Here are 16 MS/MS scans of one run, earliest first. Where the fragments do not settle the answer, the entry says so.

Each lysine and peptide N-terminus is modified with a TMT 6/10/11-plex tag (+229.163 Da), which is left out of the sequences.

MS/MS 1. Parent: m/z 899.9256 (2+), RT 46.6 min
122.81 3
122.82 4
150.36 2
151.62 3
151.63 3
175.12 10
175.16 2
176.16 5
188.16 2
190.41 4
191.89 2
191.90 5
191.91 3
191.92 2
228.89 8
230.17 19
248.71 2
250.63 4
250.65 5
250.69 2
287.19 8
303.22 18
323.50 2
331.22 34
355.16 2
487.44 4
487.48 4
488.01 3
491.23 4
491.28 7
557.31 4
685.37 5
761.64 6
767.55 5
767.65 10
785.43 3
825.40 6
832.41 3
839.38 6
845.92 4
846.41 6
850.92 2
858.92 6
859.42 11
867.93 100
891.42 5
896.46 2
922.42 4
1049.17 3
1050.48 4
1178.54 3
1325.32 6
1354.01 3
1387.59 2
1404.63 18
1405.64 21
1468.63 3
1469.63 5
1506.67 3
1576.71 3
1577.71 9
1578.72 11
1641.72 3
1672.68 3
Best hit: TPEQQM(ox)AANNYMR
How sure: 85%
Theoretical neutral mass: 1797.8341 Da; Backbone bonds with an ion: 5 of 12
Explained peaks:
867.93	prec-64(2+)
331.22	b1
1405.64	y12-64 M+1
230.17	whole tag
303.22	a1
1404.63	y12-64
175.12	y1
839.38	y7
1469.63	y12 M+1
685.37	b4
891.42	prec-17(2+)
557.31	b3
922.42	y8-64
1050.48	y9-64
1178.54	y10-64
1468.63	y12

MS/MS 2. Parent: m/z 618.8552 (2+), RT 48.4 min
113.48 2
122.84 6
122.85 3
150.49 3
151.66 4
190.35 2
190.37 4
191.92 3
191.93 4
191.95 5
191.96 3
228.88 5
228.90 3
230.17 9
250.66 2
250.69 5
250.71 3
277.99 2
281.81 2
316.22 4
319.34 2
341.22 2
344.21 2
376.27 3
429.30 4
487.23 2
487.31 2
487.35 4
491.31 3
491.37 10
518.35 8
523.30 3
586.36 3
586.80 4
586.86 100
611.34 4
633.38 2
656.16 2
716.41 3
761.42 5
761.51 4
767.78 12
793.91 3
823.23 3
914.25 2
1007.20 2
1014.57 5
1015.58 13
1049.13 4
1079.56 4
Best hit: NLM(ox)DAAK
How sure: 90%
Theoretical neutral mass: 1235.6950 Da; Backbone bonds with an ion: 4 of 6
Explained peaks:
586.86	prec-64(2+)
230.17	whole tag
518.35	y3
316.22	a1
429.30	a2
376.27	y1
716.41	y5-64
633.38	y4
344.21	b1

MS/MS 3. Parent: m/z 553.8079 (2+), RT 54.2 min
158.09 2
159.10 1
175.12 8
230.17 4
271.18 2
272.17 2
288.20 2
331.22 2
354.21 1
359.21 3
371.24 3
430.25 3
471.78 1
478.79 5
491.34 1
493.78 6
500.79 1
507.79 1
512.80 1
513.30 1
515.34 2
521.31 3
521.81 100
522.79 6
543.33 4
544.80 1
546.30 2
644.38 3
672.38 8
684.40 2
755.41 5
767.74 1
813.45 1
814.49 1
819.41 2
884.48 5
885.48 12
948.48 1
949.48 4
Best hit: EAIEM(ox)IR
How sure: 99%
Theoretical neutral mass: 1105.6004 Da; Backbone bonds with an ion: 6 of 6
Explained peaks:
521.81	prec-64(2+)
672.38	b4
175.12	y1
755.41	b5-64
230.17	whole tag
543.33	b3
430.25	b2
359.21	b1
644.38	a4
371.24	y3-64
684.40	y6-64
515.34	a3
819.41	b5
158.09	y1-17
271.18	y2-17
331.22	a1
288.20	y2
544.80	prec-18(2+)

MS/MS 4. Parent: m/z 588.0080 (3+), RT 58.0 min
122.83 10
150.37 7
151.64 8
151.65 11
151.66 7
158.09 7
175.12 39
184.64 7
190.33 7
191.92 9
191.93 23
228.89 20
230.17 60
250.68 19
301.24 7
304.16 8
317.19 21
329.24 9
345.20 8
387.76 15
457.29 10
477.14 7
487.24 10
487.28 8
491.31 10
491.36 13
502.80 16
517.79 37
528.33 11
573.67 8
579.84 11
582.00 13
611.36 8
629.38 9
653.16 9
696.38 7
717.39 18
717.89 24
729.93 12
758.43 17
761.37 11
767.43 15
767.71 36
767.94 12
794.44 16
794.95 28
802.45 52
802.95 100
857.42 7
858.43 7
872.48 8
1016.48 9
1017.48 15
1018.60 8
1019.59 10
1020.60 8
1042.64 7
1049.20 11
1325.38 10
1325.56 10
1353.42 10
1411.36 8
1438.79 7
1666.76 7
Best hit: VGAATETELKER
How sure: 99%
Theoretical neutral mass: 1761.0038 Da; Backbone bonds with an ion: 8 of 11
Explained peaks:
230.17	whole tag
175.12	y1
717.89	y11(2+) M+1
717.39	y11(2+)
758.43	b6
502.80	y6(2+)
387.76	y4(2+)
582.00	prec-18(3+)
729.93	b10(2+)
528.33	b4
457.29	b3
329.24	b1
629.38	b5
304.16	y2
611.36	b5-18
301.24	a1
158.09	y1-17

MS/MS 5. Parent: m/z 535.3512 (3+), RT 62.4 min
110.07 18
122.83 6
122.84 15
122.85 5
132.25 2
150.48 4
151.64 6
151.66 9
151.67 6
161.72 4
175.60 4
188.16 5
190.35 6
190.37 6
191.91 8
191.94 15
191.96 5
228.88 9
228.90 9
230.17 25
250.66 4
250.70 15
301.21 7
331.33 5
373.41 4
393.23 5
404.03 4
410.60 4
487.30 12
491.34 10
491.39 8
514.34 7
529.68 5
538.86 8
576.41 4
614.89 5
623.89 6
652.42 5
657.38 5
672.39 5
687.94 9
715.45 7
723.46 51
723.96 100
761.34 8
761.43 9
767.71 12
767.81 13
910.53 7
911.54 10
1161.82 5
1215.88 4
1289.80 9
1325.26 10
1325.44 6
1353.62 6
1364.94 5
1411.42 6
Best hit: AQVETLKK
How sure: 90%
Theoretical neutral mass: 1603.0277 Da; Backbone bonds with an ion: 4 of 7
Explained peaks:
230.17	whole tag
538.86	y5(2+)
301.21	b1
657.38	b4
652.42	y7(2+)
529.68	prec-17(3+)
614.89	b7(2+)

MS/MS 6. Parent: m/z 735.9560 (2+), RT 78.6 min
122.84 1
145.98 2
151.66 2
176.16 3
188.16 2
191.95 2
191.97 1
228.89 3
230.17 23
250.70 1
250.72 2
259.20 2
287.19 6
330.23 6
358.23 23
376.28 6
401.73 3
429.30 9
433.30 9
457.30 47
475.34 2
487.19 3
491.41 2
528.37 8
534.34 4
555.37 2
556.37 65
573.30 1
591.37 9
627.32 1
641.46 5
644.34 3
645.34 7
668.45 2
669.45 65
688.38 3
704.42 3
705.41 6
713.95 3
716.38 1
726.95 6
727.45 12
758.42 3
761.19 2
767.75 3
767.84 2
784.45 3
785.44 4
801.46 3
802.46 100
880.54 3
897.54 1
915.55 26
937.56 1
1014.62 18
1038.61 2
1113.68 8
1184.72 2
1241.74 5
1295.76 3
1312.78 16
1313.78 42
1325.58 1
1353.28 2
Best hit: GAVVLPNGTGK
How sure: 99%
Theoretical neutral mass: 1469.8972 Da; Backbone bonds with an ion: 10 of 10
Explained peaks:
802.46	y6
669.45	b5
556.37	b4
457.30	b3
915.55	y7
230.17	whole tag
358.23	b2
1014.62	y8
727.45	prec-17(2+)
429.30	a3
591.37	y4
433.30	y2
1113.68	y9
528.37	a4
726.95	prec-18(2+)
330.23	a2
287.19	b1
376.28	y1
705.41	y5
641.46	a5
785.44	y6-17
534.34	y3
880.54	b7
784.45	y6-18
401.73	y6(2+)
688.38	y5-17
1184.72	y10
1038.61	b9
259.20	a1
937.56	b8
897.54	y7-18

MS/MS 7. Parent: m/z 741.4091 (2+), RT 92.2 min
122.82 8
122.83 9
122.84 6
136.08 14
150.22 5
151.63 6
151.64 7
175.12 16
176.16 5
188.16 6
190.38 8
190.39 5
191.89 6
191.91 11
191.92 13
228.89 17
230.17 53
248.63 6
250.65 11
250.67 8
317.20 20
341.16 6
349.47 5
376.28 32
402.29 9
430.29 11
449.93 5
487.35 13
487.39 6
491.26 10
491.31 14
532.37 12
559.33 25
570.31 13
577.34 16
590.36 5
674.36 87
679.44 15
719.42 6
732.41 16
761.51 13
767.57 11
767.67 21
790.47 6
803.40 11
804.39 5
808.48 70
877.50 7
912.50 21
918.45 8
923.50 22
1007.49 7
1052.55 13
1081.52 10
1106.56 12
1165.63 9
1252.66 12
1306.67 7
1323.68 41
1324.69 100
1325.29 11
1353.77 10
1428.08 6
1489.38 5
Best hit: SIEDEFGVK
How sure: 90%
Theoretical neutral mass: 1480.8179 Da; Backbone bonds with an ion: 8 of 8
Explained peaks:
674.36	b4
808.48	y5
230.17	whole tag
376.28	y1
559.33	b3
923.50	y6
317.20	b1
732.41	prec-18(2+)
679.44	y4
1052.55	y7
532.37	y3
1106.56	b8
430.29	b2
803.40	b5
402.29	a2
1165.63	y8
1007.49	b7
790.47	y5-18

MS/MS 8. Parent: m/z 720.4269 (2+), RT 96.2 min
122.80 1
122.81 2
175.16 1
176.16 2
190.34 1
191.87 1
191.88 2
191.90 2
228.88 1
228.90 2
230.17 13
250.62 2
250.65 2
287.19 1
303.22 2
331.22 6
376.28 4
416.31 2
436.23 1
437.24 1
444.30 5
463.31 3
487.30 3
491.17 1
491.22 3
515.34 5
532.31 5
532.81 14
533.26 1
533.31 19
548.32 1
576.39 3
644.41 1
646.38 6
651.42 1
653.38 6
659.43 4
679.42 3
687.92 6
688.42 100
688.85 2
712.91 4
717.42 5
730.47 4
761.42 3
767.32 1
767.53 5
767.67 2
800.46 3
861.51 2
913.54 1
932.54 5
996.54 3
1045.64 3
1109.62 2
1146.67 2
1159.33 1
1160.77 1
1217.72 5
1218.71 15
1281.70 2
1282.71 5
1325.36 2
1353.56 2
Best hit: TIAMAM(ox)LSK
How sure: 90%
Theoretical neutral mass: 1438.8293 Da; Backbone bonds with an ion: 8 of 8
Explained peaks:
688.42	prec-64(2+)
230.17	whole tag
331.22	b1
646.38	b4
932.54	y7-64
515.34	b3
444.30	b2
717.42	b5
376.28	y1
659.43	y4-64
730.47	y5-64
463.31	y2
800.46	b6-64
1045.64	y8-64
576.39	y3
996.54	y7
861.51	y6-64
416.31	a2
1109.62	y8
303.22	a1
913.54	b7-64

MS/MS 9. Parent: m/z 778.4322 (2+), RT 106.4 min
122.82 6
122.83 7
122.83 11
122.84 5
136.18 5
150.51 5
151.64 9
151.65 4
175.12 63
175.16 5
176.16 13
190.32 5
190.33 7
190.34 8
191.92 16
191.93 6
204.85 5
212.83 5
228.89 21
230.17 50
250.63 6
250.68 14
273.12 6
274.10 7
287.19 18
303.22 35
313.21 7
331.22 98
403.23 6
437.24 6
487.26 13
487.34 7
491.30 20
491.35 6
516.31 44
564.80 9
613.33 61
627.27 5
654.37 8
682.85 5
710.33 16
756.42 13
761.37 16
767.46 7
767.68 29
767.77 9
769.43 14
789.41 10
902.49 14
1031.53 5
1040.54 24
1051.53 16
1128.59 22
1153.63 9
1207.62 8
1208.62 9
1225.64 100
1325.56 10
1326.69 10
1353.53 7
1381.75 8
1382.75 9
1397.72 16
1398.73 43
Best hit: TPPELSADIIDR
How sure: 99%
Theoretical neutral mass: 1554.8456 Da; Backbone bonds with an ion: 8 of 11
Explained peaks:
1225.64	y11
331.22	b1
175.12	y1
613.33	y11(2+)
230.17	whole tag
516.31	y4
303.22	a1
1040.54	b8
1128.59	y10
769.43	prec-18(2+)
902.49	y8
789.41	y7
564.80	y10(2+)
1208.62	y11-17
1382.75	b11 M+1
1153.63	b9
654.37	b4
1381.75	b11
767.46	b5
274.10	int SAD
273.12	y2-17
403.23	y3
437.24	int PPEL
1031.53	y9

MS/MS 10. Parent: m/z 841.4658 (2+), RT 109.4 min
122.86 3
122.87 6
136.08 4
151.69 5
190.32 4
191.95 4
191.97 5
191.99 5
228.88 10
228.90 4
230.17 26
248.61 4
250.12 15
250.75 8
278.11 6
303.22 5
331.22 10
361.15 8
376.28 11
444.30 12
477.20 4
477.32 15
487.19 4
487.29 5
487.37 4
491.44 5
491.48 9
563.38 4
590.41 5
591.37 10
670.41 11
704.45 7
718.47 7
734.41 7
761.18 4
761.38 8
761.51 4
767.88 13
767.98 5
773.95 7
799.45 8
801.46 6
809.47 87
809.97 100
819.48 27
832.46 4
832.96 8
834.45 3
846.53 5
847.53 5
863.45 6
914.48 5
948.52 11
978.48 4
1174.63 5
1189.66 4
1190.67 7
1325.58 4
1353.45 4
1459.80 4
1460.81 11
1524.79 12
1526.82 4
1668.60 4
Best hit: TLFLDEPM(ox)NK
How sure: 99%
Theoretical neutral mass: 1680.9162 Da; Backbone bonds with an ion: 7 of 9
Explained peaks:
809.97	prec-64(2+) M+1
809.47	prec-64(2+)
819.48	b5
230.17	whole tag
444.30	b2
670.41	y4-64
948.52	b6
376.28	y1
591.37	b3
331.22	b1
799.45	y5-64
832.96	prec-18(2+) M+1
704.45	b4
734.41	y4
863.45	y5
303.22	a1
1174.63	y8-64
914.48	y6-64
563.38	a3
832.46	prec-18(2+)
978.48	y6

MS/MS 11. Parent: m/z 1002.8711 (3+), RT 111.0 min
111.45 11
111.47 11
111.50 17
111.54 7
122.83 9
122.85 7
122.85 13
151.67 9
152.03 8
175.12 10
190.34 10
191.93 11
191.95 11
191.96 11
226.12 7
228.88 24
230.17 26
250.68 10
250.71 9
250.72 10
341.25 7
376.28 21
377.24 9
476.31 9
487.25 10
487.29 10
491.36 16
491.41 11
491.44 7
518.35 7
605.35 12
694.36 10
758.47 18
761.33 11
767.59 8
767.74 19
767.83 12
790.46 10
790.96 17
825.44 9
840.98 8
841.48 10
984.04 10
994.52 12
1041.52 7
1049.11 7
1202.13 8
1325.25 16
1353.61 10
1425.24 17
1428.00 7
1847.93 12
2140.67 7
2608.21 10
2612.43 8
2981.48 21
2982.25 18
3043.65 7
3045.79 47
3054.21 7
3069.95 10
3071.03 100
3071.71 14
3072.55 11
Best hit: FVEGYTDEGVTPVYSKEEAAK
How sure: 90%
Theoretical neutral mass: 3005.5842 Da; Backbone bonds with an ion: 9 of 20
Explained peaks:
230.17	whole tag
376.28	y1
790.96	y10(2+) M+1
605.35	b3
790.46	y10(2+)
841.48	y11(2+) M+1
476.31	b2
377.24	b1
825.44	b5
840.98	y11(2+)
518.35	y3
1041.52	b7

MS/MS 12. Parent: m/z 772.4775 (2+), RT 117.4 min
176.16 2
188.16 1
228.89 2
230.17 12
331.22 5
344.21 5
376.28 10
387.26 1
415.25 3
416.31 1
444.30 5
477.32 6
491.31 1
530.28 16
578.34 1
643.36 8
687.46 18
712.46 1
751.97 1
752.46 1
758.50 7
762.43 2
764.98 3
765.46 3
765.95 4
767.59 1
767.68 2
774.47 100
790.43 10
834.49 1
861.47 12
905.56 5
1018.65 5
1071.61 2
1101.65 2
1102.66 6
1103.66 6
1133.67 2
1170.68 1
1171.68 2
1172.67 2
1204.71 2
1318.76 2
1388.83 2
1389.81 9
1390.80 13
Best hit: TLPGIAAISDK
How sure: 90%
Theoretical neutral mass: 1542.9387 Da; Backbone bonds with an ion: 5 of 10
Explained peaks:
230.17	whole tag
376.28	y1
444.30	b2
331.22	b1
416.31	a2
578.34	y3
491.31	y2

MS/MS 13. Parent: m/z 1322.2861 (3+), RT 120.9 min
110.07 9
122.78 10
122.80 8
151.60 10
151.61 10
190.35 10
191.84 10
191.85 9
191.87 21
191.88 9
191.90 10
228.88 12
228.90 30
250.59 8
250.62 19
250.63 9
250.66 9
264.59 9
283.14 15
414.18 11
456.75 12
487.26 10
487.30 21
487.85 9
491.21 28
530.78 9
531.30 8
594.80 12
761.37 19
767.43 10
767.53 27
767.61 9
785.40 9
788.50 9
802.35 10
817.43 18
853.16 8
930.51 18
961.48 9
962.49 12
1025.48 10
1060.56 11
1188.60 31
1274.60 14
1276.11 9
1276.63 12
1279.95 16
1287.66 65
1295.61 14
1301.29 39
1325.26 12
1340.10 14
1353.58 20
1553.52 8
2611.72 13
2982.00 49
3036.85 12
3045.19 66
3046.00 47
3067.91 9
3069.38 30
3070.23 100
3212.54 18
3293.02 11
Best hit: ATENATIEEVPNAMIEQEVHNQM(ox)DQYLGNM(ox)QR
How sure: 40%
Other candidates: ATENATIEEVPNAM(ox)IEQEVHNQMDQYLGNM(ox)QR (20%)
Explained peaks, taking the likeliest candidate:
1287.66	b10
1188.60	b9
930.51	b7
817.43	b6
1025.48	y8
961.48	y8-64
110.07	Imm-H
531.30	b3

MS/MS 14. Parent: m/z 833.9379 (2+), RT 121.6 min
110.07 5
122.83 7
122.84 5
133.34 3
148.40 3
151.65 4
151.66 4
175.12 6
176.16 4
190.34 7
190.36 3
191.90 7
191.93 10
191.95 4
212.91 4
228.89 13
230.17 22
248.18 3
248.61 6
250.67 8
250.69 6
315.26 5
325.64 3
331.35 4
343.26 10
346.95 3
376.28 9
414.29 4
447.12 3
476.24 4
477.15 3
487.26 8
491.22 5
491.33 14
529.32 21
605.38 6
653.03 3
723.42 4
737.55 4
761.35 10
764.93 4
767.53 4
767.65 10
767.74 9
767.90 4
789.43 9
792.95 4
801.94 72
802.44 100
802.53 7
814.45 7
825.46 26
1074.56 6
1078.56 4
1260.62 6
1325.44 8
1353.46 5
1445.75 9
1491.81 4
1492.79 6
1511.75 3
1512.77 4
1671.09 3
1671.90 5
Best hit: IADIGDTYIGPM(ox)R
How sure: 90%
Theoretical neutral mass: 1665.8599 Da; Backbone bonds with an ion: 6 of 12
Explained peaks:
802.44	prec-64(2+) M+1
801.94	prec-64(2+)
230.17	whole tag
529.32	b3
343.26	b1
789.43	y7-64
814.45	b6
175.12	y1
1074.56	y10-64
1260.62	y12-64
315.26	a1
414.29	b2
1078.56	b8

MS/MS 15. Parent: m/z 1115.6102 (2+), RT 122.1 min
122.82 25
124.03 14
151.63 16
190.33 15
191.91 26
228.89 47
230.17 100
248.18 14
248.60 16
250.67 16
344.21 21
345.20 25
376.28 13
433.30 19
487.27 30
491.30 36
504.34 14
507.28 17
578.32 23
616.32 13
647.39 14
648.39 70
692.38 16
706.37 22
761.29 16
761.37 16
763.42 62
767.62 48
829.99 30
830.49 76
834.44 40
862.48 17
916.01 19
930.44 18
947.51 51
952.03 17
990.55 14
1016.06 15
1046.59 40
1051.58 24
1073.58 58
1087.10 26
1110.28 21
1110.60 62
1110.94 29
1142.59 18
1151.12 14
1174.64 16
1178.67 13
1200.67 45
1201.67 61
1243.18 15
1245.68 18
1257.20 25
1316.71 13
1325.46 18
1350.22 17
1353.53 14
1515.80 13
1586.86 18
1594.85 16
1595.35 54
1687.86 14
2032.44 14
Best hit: AAEDAGADIVGAEDLVQK
How sure: 90%
Theoretical neutral mass: 2229.1894 Da; Backbone bonds with an ion: 5 of 17
Explained peaks:
230.17	whole tag
1142.59	b10
930.44	b8
504.34	y2
616.32	b4
376.28	y1

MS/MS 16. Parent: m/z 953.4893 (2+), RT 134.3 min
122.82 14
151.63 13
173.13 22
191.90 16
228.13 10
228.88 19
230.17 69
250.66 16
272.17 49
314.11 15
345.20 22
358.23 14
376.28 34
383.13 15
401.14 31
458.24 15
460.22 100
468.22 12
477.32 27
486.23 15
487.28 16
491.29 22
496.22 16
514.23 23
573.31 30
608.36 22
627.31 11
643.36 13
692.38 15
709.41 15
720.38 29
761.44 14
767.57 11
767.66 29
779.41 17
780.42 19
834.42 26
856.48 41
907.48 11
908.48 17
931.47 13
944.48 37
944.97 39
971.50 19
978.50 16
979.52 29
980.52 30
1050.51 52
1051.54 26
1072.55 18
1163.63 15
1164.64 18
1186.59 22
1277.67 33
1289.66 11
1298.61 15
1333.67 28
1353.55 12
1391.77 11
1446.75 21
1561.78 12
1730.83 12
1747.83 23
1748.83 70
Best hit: DDLFNTDFTMTK
How sure: 99%
Theoretical neutral mass: 1904.9596 Da; Backbone bonds with an ion: 11 of 11
Explained peaks:
460.22	b2
230.17	whole tag
1050.51	b7
856.48	y5
944.97	prec-17(2+)
944.48	prec-18(2+)
376.28	y1
573.31	b3
720.38	b4
1333.67	y9
477.32	y2
834.42	b5
345.20	b1
1186.59	y8
608.36	y3
1446.75	y10
971.50	y6
1072.55	y7
1298.61	b9
709.41	y4
692.38	y4-17
1561.78	y11

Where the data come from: Origin (species): Lacticaseibacillus rhamnosus. Sample details: strain: BS-Pro-8 (KCTC 15876BP); material: bacterial vesicles (extracellular vesicles and cell-derived vesicles, pooled); method: TMT 6-plex, nano-LC C18, Orbitrap Exploris 480; tmt channels: extracellular vesicles and cell-derived vesicles. Digestion of the proteins employed trypsin. Precursor fragmentation: HCD.